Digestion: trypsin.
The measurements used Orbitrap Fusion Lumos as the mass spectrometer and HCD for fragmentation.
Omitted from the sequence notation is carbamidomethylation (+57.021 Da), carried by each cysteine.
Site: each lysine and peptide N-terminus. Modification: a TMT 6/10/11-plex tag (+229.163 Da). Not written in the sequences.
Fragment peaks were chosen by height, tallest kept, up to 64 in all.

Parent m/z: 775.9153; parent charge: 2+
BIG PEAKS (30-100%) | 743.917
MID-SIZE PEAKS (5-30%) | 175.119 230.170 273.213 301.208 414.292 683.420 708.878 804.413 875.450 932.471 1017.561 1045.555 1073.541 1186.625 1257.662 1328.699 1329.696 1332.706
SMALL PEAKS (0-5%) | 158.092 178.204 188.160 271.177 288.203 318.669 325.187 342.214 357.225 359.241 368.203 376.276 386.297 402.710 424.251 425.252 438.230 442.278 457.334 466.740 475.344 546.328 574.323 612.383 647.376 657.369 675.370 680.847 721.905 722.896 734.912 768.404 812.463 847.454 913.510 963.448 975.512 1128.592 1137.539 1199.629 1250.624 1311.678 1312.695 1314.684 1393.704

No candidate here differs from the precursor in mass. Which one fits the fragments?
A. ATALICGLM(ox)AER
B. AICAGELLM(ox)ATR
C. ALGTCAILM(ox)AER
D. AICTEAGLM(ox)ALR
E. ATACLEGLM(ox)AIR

D
How many b and y ions match? 3 for A, 6 for B, 5 for C, 13 for D and 8 for E.

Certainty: 99%
Fragment ions:
- 158.092: y1-NH3
- 175.119: y1
- 230.170: tag ion
- 271.177: y2-NH3
- 273.213: a1
- 288.203: y2
- 301.208: b1
- 342.214: y3-NH3
- 359.241: y3
- 386.297: a2
- 414.292: b2
- 442.278: y4-CH4SO
- 546.328: a3
- 574.323: b3
- 612.383: y6-CH4SO
- 647.376: a4
- 675.370: b4
- 683.420: y7-CH4SO
- 743.917: precursor-CH4SO 2+
- 804.413: b5
- 812.463: y8-CH4SO
- 847.454: a6
- 875.450: b6
- 913.510: y9-CH4SO
- 932.471: b7
- 1017.561: a8
- 1045.555: b8
- 1073.541: y10-CH4SO
- 1128.592: b9-CH4SO
- 1137.539: y10
- 1186.625: y11-CH4SO
- 1199.629: b10-CH4SO
- 1250.624: y11